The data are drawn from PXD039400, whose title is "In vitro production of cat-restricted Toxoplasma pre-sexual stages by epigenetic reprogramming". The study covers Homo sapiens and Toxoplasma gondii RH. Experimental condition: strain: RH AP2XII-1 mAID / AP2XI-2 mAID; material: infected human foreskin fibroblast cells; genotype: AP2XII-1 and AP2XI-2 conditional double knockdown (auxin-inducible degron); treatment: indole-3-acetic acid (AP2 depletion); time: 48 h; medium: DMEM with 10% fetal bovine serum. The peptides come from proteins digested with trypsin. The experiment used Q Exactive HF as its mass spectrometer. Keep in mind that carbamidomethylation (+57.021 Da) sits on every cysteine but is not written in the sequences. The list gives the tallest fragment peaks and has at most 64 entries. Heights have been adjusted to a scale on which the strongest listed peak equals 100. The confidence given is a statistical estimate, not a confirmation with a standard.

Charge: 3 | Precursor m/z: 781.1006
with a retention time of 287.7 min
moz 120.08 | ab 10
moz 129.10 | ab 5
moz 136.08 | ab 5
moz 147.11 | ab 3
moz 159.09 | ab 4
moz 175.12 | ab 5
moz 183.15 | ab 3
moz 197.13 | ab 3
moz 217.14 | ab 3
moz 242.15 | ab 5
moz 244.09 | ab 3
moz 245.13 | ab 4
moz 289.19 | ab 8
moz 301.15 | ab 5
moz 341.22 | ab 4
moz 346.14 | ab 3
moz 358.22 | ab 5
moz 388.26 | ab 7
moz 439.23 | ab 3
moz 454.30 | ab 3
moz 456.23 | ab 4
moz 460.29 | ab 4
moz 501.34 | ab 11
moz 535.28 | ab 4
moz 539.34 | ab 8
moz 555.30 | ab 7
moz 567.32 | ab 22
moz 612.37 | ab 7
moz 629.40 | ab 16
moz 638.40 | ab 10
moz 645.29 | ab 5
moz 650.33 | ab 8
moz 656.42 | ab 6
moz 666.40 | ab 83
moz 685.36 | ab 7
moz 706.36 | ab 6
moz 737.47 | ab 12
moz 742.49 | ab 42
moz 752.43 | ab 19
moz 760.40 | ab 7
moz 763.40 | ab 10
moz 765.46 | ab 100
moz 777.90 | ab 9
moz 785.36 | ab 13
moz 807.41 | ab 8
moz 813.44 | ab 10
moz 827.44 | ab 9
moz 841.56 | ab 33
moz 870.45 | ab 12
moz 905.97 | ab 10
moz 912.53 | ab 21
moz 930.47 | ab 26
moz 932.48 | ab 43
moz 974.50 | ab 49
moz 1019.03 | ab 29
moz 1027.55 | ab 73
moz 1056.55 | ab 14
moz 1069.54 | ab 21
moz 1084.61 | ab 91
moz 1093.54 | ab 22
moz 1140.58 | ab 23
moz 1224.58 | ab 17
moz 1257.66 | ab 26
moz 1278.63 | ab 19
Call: AREPIVVFDTENEVIQLVAAK
ID confidence: firm
PTMs: none
Molecular formula: C105H173N27O33
Monoisotopic mass: 2340.2689 Da
Explained intensity: 46%
Bonds covered: 13 of 20
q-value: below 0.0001
Source protein: Cysteine repeat modular protein A (TGRH88_069420, A0A7J6K144)
Organism: Toxoplasma gondii
Measured neutral mass: 2340.280 Da
Annotation:
  120.08 immonium F
  129.10 y1-H2O
  147.11 y1
  242.15 int. IQ
  244.09 int. EN
  289.19 y3
  341.22 int. VIQ
  388.26 y4
  454.30 int. VIQL
  501.34 y5
  567.32 b5
  612.37 y6-NH3
  629.40 y6
  638.40 a6
  666.40 b6
  742.49 y7
  765.46 b7
  841.56 y8
  912.53 b8
  1027.55 b9
  1257.66 b11